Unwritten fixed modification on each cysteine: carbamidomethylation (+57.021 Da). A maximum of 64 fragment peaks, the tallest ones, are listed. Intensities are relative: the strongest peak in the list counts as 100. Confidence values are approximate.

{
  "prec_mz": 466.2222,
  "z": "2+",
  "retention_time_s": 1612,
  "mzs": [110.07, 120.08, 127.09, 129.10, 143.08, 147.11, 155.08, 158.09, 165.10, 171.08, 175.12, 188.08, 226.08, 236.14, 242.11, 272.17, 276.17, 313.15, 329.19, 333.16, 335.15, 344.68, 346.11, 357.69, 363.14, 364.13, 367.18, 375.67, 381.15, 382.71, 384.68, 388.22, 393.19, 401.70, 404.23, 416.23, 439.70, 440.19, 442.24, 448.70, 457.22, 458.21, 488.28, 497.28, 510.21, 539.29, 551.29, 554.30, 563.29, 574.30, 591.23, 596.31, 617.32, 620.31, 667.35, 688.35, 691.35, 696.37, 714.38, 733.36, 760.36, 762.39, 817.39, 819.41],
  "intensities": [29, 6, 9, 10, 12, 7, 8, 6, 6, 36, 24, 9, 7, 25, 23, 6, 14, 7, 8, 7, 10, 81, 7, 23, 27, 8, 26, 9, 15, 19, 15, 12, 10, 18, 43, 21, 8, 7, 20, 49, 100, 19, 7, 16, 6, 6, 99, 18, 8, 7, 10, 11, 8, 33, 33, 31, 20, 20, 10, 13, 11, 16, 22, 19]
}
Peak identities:
y(1): 175.12
y(2): 276.17
y(3): 404.23
y(4): 551.29
y(5): 688.35
y(5)++: 344.68
y(6)++: 401.70
b(3): 381.15
y(1)-NH3: 158.09
y(6)-NH3++: 393.19
b(2)-H2O: 226.08
b(3)-H2O: 363.14
b(3)-NH3: 364.13
b(4)-H2O: 510.21
prec-H2O++: 457.22
immonium H: 110.07
immonium F: 120.08
Suggested sequence: ENHFQTR (near certain, 99%)
PTMs: none
Elemental formula: C39H58N14O13
Calculated monoisotopic mass: 930.4308 Da
Precursor neutral mass: 930.430 Da
Stretches of unproven order: none

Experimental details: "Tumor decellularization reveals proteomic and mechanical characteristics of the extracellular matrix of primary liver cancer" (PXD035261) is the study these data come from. The sample is from Homo sapiens. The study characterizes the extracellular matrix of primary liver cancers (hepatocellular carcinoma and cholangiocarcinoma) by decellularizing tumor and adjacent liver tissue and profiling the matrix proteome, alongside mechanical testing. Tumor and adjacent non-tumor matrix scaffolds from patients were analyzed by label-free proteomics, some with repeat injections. enzyme=trypsin. Instrument: Orbitrap Fusion Lumos, HCD.